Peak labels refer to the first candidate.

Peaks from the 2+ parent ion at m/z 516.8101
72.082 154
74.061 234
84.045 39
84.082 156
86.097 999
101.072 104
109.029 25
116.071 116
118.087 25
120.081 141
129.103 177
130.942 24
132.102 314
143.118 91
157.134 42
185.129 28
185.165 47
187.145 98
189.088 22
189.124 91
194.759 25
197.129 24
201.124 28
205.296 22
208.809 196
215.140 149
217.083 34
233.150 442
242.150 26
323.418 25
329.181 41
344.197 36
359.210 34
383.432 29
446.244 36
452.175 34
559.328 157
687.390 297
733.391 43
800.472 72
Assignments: Imm-V 72.082, Imm-T 74.061, Imm-Q-NH3 84.045, Imm-K-NH3 84.082, Imm-L/I 86.097, Imm-Q 101.072, y1 132.102, internal-SI 201.124, y2-H2O 215.140, y2 233.150, internal-IQ 242.150, internal-SIQ 329.181, b6^2+ 344.197, b3 359.210, b4 446.244, b5 559.328, b6 687.390, b7 800.472
Best hit: KMVSIQITL
Conf.: 99%
Modified residues: none; Molecular formula: C46H85N11O13S; Calculated mass: 1031.6049 Da; Cleavages seen: 6 of 8; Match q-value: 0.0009; Taxon: Homo sapiens

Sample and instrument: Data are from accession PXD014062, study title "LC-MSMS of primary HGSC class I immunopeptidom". The sample was obtained from Homo sapiens. Sample details: material: ovarian tumor tissue; clinical group: high-grade serous ovarian carcinoma; extract: MHC class I immunoprecipitated peptides (W6/32). These are peptides measured without any protease digest. Instrument of acquisition: Q Exactive HF.